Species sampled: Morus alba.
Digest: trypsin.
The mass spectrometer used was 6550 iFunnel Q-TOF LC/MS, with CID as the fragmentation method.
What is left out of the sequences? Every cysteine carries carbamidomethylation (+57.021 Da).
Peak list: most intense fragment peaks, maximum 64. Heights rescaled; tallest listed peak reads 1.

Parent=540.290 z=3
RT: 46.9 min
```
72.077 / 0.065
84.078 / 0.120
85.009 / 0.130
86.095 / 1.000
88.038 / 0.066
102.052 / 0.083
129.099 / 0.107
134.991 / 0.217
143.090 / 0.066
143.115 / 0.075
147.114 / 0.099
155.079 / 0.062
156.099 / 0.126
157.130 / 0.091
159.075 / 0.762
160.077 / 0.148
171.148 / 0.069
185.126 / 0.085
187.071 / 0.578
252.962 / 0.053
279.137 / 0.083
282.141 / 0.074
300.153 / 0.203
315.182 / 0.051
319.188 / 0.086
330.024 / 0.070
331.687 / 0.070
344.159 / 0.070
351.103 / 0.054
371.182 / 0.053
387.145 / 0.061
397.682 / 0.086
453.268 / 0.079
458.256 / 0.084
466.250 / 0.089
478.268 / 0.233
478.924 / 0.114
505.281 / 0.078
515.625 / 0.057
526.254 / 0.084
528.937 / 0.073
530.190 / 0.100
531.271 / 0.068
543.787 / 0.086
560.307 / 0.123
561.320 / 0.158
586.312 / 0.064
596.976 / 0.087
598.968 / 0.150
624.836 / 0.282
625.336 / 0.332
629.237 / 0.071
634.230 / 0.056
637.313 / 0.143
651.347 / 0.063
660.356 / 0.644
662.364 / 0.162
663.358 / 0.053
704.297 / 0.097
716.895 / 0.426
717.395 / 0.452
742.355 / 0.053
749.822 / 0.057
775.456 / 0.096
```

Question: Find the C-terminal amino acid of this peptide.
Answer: Lysine, written K.

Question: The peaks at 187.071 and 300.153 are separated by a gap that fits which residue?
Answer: A gap of 113.082 fits leucine or isoleucine (L/I), residue mass 113.084.

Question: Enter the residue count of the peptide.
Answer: 15 amino acid residues.

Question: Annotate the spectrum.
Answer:
* 147.114 = y1 +K
* 561.320 = y5
* 662.364 = y6 +T
* 331.687 = y6 2+
* 775.456 = y7 +I
* 560.307 = y10 2+ +TDK
* 624.836 = y11 2+ +E
* 660.356 = y12 2+ +A
* 716.895 = y13 2+ +L
* 478.268 = y13 3+
* 187.071 = b2 +DA
* 300.153 = b3 +L
* 586.312 = b11 2+
* 651.347 = y12-H2O 2+
* 282.141 = b3-H2O
* 88.038 = a1
* 159.075 = a2
* 185.126 = internal-AL
* 458.256 = internal-TDKI
* 86.095 = Imm-L/I
* 160.077 = a2 13C
* 625.336 = y11 2+ 13C
* 717.395 = y13 2+ 13C

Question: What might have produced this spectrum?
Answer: DALAETDKITLETAK - very strong